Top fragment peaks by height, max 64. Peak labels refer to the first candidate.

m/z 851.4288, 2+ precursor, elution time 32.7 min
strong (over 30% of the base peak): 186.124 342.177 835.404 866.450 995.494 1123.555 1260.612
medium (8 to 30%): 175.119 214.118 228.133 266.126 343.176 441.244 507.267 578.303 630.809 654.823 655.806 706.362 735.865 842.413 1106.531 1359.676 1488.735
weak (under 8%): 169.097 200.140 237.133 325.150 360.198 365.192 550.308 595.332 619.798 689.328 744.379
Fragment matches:
- y1 +R, 175.119
- y7, 995.494
- y8 +Q, 1123.555
- y9 +H, 1260.612
- y9++, 630.809
- y10 +V, 1359.676
- y11++ +Q, 744.379
- y8-NH3, 1106.531
- y11-NH3++, 735.865
Possible sequences:
* LTQVHQM[+15.9949]YPLHYR 45%
* LTQHVQM[+15.9949]YPLHYR 30%
Precursor neutral mass: 1700.843 Da

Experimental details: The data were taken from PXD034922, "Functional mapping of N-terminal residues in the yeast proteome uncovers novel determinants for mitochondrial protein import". organism=Saccharomyces cerevisiae. Sample conditions: strain: BY4741; material: cells; genotype: ARD1-protein A tagged; treatment: bait Ard1p (NatA); extract: IgG affinity purification of translating ribosomes (sel-TRAP). Protein cleavage by trypsin. MS/MS on Q Exactive, fragmentation by HCD.